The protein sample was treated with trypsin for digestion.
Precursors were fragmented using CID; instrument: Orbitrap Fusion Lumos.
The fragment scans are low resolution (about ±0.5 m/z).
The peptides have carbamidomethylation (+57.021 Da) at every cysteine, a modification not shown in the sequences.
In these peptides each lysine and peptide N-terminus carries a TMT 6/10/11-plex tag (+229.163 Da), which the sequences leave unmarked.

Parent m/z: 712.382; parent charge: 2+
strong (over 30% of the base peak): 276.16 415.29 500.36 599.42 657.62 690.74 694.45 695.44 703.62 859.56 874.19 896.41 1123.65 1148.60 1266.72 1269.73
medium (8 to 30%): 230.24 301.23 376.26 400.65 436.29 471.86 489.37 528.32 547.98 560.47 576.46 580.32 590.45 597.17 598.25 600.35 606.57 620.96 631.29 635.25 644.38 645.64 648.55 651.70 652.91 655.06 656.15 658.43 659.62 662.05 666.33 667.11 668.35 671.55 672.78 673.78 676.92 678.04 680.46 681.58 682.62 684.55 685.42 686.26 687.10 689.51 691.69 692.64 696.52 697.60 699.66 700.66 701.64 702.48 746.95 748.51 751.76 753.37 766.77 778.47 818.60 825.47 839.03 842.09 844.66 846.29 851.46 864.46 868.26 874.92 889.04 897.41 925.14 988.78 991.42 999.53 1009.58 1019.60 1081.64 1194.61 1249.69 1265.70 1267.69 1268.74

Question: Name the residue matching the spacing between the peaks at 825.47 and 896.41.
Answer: The residue mass of alanine (A) is 71.04, which matches the gap of 70.94.

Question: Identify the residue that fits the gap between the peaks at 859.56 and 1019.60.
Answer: Here the gap is 160.04, a match for cysteine (C) with carbamidomethylation with its residue mass of 160.03.

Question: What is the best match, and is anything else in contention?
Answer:
* ANIAIFCETR - near certain, 99%

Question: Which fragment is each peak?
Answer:
- b5-H2O, 694.45
- precursor-H2O(2+), 703.62
- b4, 599.42
- b8, 1148.60
- y7, 896.41
- b5-H2O+i, 695.44
- a3, 500.36
- y2, 276.16
- b6, 859.56
- y9, 1123.65
- b2, 415.29
- b3, 528.32
- y8, 1009.58
- b7, 1019.60
- y7+i, 897.41
- b1, 301.23
- b9, 1249.69
- y6, 825.47
- b4+i, 600.35

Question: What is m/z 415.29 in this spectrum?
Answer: m/z 415.29, ion b2, the first 2 residues (AN), charge 1+.

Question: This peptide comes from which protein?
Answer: Fatty acid CoA ligase Acsl3 (Acsl3, Q9CZW4), residues 160 to 169.

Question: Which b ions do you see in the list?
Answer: b1, b2, b3, b4, b6, b7, b8 and b9.

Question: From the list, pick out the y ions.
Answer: y2, y6, y7, y8 and y9.